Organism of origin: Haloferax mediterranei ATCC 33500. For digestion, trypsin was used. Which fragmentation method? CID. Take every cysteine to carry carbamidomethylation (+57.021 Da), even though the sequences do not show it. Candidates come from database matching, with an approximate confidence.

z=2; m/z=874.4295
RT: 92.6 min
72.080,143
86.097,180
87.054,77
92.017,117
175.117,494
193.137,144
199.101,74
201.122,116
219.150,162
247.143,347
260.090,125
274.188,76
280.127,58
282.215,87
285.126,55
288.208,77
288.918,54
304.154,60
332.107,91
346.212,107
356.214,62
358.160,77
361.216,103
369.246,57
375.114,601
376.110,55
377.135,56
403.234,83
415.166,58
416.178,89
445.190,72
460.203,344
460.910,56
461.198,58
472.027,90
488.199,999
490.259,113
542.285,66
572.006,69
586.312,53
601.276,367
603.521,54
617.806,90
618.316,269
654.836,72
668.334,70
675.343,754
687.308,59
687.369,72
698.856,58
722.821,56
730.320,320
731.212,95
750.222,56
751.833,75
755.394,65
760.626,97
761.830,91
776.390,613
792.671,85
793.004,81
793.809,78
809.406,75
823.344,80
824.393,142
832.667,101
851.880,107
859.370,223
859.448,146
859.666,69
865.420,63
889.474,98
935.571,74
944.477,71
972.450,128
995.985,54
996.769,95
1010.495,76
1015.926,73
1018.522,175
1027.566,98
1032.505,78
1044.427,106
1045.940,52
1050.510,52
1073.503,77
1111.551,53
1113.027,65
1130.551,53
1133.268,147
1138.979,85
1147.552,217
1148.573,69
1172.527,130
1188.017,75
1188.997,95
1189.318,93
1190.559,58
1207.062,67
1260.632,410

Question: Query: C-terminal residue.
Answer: It is arginine (R).

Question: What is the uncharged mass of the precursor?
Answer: 1746.844 Da = 2 × (m/z − 1.00728).

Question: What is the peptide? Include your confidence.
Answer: [+43.0058]-SEDILEEITGQESVR, probability 90%

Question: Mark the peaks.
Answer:
m/z 72.08: Imm-V
m/z 86.10: Imm-L/I
m/z 175.12: y_1
m/z 260.09: b_2
m/z 274.19: y_2
m/z 358.16: internal EDI
m/z 361.22: y_3
m/z 375.11: b_3
m/z 416.18: internal TGQE
m/z 460.20: a_4
m/z 488.20: b_4
m/z 490.26: y_4
m/z 601.28: b_5
m/z 618.32: y_5
m/z 675.34: y_6
m/z 687.37: y_12^2
m/z 730.32: b_6
m/z 776.39: y_7
m/z 809.41: y_14^2
m/z 859.37: b_7
m/z 865.42: parent-18^2
m/z 889.47: y_8
m/z 972.45: b_8
m/z 1018.52: y_9
m/z 1073.50: b_9
m/z 1130.55: y_10-17
m/z 1147.55: y_10
m/z 1260.63: y_11